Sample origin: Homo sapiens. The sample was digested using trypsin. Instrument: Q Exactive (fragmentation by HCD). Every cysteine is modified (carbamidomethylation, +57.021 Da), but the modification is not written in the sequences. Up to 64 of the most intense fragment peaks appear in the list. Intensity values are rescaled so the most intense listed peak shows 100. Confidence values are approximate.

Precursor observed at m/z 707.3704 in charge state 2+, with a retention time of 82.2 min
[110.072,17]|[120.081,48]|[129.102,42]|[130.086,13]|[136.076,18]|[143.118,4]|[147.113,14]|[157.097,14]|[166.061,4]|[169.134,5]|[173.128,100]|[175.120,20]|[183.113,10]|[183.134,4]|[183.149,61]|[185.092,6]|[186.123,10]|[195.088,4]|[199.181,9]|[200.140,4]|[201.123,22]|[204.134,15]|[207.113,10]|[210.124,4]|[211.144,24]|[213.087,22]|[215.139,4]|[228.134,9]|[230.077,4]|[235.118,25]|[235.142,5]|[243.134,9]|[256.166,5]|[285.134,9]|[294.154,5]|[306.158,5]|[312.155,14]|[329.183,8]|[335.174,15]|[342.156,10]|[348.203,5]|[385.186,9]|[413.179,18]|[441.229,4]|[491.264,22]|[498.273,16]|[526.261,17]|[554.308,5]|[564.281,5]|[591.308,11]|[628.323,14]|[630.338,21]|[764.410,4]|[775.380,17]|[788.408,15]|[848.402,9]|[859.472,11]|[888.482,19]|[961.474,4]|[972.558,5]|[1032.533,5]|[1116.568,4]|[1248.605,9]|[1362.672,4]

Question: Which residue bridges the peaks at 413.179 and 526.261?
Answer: The difference is 113.082, which corresponds to leucine or isoleucine (L/I), residue mass 113.084.

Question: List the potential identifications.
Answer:
  [-17.0265]-QGFPIIFHGVMGK (confident)

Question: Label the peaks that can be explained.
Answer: 147.113: y1 | 204.134: y2 | 335.174: y3 | 491.264: y5 | 628.323: y6 | 888.482: y8 | 413.179: b4 | 526.261: b5 | 129.102: y1-H2O | 130.086: y1-NH3 | 186.123: y2-H2O | 385.186: a4 | 498.273: a5 | 294.154: int. HGV | 342.156: int. FHG | 110.072: immonium H | 120.081: immonium F
Probable co-eluting peptide: TVQVVPHITDAIQEWVMR (3+), giving 175.120: y1 | 201.123: b2 | 306.158: y2 | 329.183: b3 | 591.308: y4 | 848.402: y6 | 1032.533: y8 | 1248.605: y10